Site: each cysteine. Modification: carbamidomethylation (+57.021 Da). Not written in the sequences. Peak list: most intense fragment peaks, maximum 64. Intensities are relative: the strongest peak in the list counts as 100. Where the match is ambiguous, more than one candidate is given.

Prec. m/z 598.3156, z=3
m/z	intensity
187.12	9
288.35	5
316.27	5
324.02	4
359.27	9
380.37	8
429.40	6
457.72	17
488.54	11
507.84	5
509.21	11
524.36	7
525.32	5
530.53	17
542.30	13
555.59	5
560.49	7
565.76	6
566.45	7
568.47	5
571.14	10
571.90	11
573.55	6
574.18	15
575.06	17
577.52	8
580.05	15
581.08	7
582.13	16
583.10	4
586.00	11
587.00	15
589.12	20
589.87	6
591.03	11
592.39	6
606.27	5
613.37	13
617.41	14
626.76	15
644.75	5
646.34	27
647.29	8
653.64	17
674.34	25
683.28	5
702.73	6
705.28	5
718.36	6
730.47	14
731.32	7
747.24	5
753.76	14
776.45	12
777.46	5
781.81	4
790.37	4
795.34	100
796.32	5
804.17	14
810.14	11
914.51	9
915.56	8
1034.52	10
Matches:
#1 SVEILAYEELGTEALR, probability 99%
Mods: none
Formula: C79H129N19O28
Calculated mass: 1791.9254 Da
Explained intensity: 47%
Bond coverage: 10 of 15
Organism: Eubacterium limosum
Ion assignments: 359.27 (y3+), 646.34 (y6+), 380.37 (y7++), 591.03 (y10++), 626.76 (y11++), 804.17 (y14++), 187.12 (b2+), 316.27 (b3+), 542.30 (b5+), 613.37 (b6+), 776.45 (b7+), 1034.52 (b9+), 574.18 (b10++), 653.64 (b12++), 810.14 (b15++), 617.41 (y11-H2O++), 730.47 (y13-H2O++), 524.36 (b5-H2O+), 795.34 (y14-H2O++ or y14-NH3++), 647.29 (y6+ iso1), 777.46 (b7+ iso1)

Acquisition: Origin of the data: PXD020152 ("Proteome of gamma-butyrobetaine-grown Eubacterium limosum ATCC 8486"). The biological material was derived from Eubacterium limosum. The sample: strain: ATCC 8486; genome: CP019962.1; material: cells; treatment: gamma-butyrobetaine as growth substrate; dose: 50 mM; medium: defined anaerobic low salt medium. Proteins were cut into peptides with trypsin. Acquisition was done on Orbitrap Fusion. MS2 resolution: low (0.5 m/z tolerance).